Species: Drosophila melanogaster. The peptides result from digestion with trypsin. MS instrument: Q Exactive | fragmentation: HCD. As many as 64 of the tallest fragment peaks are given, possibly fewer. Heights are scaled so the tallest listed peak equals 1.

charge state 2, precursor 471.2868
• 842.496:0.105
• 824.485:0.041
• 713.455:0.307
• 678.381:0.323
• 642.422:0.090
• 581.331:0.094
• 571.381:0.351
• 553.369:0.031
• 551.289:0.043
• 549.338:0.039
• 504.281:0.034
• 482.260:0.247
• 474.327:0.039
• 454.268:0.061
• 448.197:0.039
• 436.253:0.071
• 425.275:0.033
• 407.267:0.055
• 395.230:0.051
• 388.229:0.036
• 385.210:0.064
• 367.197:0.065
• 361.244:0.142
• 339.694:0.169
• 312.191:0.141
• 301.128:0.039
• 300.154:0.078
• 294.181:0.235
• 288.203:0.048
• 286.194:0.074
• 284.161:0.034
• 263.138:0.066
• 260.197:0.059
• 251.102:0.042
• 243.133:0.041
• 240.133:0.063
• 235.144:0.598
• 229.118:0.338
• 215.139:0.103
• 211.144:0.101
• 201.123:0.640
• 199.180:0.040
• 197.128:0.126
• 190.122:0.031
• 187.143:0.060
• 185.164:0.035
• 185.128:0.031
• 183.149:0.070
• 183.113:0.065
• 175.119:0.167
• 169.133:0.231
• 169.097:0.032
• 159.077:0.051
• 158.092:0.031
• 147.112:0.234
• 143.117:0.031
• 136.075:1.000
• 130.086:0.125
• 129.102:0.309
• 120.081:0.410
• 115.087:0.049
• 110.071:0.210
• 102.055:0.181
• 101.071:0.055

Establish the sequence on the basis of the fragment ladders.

For the precursor at m/z 471.2868 in charge state 2+, the neutral mass is 940.559 Da.

y series, read from the C-terminus, beginning at water plus a proton (19.018):
y1 147.112: +128.094 = K
y2 260.197: +113.085 = L/I
y3 361.244: +101.047 = T
y4 474.327: +113.083 = L/I
y5 571.381: +97.054 = P
y6 642.422: +71.041 = A
y7 713.455: +71.033 = A
y8 842.496: +129.041 = E
Last y -> MH+ (whole peptide): 99.07 = V

b series, read from the N-terminus, beginning at a proton (1.007):
b2 229.118: +228.111 = tentatively D + L/I, or E + V, or M + P, order unknown
b3 300.154: +71.036 = A
b ion 581.331: +281.177 = a stretch that the mass alone does not identify
Last b -> MH+ - H2O (whole peptide): 342.22 = a stretch that the mass alone does not identify

This spectrum was matched to VEAAPLTIK, which has a computed mass of 940.559 Da. Note that the steps do not separate L from I.

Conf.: confident, 99%
Marked peaks:
immonium E 102.055
y(1)-H2O 129.102
y(1)-NH3 130.086
y(1) 147.112
a(2) 201.123
b(2) 229.118
AAP internal 240.133
y(2) 260.197
y(5)++ 286.194
PLT-H2O internal 294.181
b(3) 300.154
PLT internal 312.191
y(3) 361.244
PLTI internal 425.275
y(4) 474.327
y(5)-H2O 553.369
y(5) 571.381
b(6) 581.331
y(6) 642.422
y(7) 713.455
y(8)-H2O 824.485
y(8) 842.496